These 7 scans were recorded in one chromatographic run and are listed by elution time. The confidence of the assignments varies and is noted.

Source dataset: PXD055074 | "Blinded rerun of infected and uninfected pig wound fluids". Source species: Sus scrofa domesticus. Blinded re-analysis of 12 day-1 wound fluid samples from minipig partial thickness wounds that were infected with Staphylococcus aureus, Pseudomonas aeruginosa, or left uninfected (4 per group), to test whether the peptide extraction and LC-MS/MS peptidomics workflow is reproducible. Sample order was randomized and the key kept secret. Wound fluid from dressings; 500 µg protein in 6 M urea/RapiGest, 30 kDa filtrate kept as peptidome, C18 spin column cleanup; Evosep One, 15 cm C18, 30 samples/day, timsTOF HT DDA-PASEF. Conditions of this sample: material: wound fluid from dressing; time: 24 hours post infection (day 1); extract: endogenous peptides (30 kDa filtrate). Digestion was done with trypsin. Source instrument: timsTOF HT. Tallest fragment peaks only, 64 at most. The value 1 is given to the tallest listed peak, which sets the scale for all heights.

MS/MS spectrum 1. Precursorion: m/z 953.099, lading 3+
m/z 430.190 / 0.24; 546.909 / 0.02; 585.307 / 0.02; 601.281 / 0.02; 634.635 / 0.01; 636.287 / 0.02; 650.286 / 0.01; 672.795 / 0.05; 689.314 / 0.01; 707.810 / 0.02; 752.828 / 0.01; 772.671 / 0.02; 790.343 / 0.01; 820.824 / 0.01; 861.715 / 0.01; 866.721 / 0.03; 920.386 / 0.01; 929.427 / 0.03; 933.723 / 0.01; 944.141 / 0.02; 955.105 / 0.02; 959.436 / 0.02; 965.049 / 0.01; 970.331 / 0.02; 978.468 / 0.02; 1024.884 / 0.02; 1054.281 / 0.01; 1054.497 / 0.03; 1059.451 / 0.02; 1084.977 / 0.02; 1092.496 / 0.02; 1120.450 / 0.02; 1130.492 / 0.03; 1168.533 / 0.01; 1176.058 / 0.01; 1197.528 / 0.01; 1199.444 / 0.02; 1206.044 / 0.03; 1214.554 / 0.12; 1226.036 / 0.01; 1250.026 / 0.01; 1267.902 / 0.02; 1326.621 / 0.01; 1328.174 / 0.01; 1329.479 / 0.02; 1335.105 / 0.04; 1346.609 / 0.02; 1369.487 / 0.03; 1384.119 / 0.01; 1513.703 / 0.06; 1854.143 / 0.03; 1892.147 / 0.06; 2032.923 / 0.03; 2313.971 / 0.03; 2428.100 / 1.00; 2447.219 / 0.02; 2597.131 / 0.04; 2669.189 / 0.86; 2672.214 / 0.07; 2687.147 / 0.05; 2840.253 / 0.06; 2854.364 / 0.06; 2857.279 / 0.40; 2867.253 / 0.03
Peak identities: none
Peptide matches: no reliable match

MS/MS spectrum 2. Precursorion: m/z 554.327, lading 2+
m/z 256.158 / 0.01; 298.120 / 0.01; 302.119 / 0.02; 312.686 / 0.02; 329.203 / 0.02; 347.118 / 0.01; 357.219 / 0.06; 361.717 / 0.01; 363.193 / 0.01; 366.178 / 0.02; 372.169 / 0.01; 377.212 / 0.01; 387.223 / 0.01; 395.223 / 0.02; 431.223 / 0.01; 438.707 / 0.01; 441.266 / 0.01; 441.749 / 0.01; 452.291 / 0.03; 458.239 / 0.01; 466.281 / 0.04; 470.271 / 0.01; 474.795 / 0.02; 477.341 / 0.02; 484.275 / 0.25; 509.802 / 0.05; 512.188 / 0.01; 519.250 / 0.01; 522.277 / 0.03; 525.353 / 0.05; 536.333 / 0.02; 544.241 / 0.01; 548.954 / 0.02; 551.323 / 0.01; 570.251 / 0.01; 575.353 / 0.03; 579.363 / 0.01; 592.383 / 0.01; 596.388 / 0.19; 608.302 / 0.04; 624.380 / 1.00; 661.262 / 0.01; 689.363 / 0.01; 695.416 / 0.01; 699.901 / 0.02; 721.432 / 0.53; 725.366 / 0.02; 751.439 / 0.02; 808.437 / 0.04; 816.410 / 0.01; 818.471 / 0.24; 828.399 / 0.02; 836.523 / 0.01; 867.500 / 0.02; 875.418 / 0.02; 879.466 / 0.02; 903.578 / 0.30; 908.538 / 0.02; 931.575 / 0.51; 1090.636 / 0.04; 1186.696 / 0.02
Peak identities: none
Peptide matches: no reliable match

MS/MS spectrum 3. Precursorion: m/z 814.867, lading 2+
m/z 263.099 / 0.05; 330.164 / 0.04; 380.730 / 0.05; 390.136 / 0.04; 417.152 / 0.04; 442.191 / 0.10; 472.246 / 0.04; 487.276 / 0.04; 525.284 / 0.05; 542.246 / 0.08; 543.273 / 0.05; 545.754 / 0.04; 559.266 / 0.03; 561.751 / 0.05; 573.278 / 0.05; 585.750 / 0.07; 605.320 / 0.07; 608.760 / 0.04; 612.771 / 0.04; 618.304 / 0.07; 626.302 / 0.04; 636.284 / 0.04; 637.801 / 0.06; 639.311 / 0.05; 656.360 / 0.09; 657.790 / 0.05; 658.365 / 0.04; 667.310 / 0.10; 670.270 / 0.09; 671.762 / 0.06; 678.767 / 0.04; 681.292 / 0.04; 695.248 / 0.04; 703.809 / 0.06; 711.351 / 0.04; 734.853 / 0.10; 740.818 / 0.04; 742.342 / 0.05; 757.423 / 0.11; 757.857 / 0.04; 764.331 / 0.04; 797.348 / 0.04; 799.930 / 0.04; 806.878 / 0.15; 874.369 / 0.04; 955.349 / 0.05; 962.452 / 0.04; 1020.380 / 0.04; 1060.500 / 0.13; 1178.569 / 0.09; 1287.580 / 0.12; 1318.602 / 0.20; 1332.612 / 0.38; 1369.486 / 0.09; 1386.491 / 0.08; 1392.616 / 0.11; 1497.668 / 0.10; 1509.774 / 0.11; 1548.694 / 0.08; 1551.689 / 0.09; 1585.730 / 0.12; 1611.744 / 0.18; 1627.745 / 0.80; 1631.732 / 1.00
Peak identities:
m/z 1060.50: b10
m/z 757.42: b7
m/z 670.27: y6
m/z 656.36: b6
m/z 955.35: y9-H2O
m/z 543.27: b5
Peptide matches:
- DLAKDITSDTSGDYQ (60%)

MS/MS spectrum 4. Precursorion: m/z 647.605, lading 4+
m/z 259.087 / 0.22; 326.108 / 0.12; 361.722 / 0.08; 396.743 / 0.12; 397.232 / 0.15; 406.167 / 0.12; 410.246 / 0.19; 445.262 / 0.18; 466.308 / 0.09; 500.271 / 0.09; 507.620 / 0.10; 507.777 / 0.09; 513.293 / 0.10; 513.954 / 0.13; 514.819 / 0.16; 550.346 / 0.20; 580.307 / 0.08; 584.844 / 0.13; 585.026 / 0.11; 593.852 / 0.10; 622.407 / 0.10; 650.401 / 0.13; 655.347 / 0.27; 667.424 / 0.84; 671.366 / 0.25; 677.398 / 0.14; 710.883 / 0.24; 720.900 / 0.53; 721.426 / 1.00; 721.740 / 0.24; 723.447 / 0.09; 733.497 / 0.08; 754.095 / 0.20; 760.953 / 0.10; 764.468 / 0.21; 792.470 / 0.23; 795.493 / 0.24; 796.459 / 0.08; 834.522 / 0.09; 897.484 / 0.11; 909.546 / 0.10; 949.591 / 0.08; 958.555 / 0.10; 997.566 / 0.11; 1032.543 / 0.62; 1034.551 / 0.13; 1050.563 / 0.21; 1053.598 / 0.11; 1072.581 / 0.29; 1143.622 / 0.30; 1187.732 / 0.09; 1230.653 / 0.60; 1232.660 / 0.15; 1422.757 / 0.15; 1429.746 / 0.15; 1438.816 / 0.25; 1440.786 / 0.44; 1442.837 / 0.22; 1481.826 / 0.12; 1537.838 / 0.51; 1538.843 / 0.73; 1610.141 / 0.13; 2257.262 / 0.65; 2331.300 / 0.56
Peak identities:
m/z 667.42: y6
m/z 1538.84: y15 13C
m/z 1032.54: b10-H2O
m/z 1230.65: y12
m/z 720.90: y14++
m/z 1537.84: y15
m/z 1440.79: y14
m/z 1143.62: y11
m/z 1072.58: y10
m/z 795.49: y7
m/z 1050.56: b10
m/z 550.35: internal PRPAK
m/z 1422.76: y14-H2O
m/z 650.40: y6-NH3
m/z 958.56: y8
m/z 513.29: y15+++
Peptide matches:
- EEAPSLRPVAPPISAGGYQPRPAKV (90%)

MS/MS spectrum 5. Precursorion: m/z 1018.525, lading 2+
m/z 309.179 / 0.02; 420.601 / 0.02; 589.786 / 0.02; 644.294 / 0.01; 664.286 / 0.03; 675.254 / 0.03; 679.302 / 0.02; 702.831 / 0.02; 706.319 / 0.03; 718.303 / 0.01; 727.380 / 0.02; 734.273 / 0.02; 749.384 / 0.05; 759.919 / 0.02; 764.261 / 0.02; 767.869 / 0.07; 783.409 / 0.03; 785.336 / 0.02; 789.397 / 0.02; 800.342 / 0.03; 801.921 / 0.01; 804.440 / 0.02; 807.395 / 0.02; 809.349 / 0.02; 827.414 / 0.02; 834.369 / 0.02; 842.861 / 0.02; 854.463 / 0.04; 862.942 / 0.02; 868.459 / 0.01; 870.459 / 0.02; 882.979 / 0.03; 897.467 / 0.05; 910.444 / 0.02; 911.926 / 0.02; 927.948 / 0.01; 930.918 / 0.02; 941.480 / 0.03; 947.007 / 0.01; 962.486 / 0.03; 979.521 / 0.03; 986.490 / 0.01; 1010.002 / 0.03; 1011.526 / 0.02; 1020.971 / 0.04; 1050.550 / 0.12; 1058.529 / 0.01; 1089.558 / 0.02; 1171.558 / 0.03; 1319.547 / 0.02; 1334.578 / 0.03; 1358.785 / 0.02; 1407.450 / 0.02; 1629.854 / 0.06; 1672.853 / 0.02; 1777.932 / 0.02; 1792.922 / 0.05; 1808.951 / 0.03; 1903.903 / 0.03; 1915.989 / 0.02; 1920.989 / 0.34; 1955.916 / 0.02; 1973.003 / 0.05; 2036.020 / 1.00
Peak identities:
m/z 1920.99: b19
m/z 1050.55: b10
m/z 1629.85: b17
m/z 1792.92: b18
m/z 962.49: b9-NH3
m/z 1010.00: p-NH3++
m/z 783.41: b7
m/z 979.52: b9
m/z 679.30: y7
m/z 1777.93: y18
m/z 986.49: y10
Peptide matches:
- EEAPSLRPVAPPISAGGYQP (90%)

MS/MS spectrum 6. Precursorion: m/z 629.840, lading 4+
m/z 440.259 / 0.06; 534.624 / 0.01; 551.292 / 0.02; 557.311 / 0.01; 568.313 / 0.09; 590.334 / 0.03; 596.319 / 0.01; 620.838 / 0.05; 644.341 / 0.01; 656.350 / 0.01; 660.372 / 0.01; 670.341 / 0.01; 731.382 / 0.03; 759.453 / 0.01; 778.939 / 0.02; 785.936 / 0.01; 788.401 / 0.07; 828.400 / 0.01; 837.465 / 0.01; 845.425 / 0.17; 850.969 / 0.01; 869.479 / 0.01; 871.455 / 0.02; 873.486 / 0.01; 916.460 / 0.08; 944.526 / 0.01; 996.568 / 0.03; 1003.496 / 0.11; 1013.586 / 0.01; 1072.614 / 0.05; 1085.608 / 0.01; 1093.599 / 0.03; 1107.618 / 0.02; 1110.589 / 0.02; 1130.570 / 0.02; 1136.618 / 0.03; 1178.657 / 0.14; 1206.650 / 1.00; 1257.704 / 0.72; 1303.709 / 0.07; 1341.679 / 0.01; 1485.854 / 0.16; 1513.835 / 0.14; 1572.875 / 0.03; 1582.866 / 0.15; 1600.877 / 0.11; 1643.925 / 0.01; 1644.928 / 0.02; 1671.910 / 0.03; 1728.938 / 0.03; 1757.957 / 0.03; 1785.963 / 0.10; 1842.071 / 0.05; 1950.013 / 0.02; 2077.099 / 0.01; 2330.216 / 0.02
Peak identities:
m/z 1206.65: b11
m/z 845.43: y8
m/z 1485.85: a14
m/z 1582.87: b15-H2O
m/z 1513.84: b14
m/z 1178.66: a11
m/z 1003.50: y10
m/z 1600.88: b15
m/z 1785.96: b18
m/z 568.31: y5
m/z 916.46: y9
m/z 1303.71: b12
m/z 788.40: y7
m/z 440.26: y4
m/z 1572.88: a15
m/z 1728.94: b17
m/z 1671.91: b16
m/z 731.38: y6
m/z 1757.96: a18
m/z 2330.22: b22
m/z 551.29: y5-NH3
m/z 1644.93: a16 13C
m/z 828.40: y8-NH3
m/z 2077.10: b20
m/z 1643.93: a16
Peptide matches:
- REEAPSLRPVAPPISAGGYQPRPA (90%)

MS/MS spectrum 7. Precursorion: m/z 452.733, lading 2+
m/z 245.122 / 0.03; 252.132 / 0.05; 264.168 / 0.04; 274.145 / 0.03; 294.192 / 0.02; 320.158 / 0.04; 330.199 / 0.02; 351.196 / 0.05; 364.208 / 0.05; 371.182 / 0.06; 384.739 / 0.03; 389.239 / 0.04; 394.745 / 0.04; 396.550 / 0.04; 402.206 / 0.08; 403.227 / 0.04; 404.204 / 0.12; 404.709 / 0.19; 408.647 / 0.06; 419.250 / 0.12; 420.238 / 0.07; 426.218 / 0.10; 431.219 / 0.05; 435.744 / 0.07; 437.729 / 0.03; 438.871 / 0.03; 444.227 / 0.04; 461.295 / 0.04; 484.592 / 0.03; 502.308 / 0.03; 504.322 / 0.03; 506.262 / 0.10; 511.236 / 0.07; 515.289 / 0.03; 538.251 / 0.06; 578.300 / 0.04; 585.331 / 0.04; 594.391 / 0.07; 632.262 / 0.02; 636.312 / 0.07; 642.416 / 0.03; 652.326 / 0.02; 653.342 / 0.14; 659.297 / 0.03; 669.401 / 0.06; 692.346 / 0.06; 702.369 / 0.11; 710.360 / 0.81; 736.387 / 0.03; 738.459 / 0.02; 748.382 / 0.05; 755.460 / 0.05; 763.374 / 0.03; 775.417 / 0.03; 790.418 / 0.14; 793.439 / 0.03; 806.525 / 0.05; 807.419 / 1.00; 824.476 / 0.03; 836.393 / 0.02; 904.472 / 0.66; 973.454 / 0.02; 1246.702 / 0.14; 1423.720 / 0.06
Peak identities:
m/z 807.42: y7
m/z 710.36: y6
m/z 653.34: y5
m/z 404.20: y7++
m/z 402.21: y3-NH3
m/z 636.31: y5-NH3
m/z 692.35: y6-H2O
m/z 252.13: b3
m/z 444.23: p-NH3++
m/z 245.12: y4-NH3++
Peptide matches:
- PPGFSPFR (40%)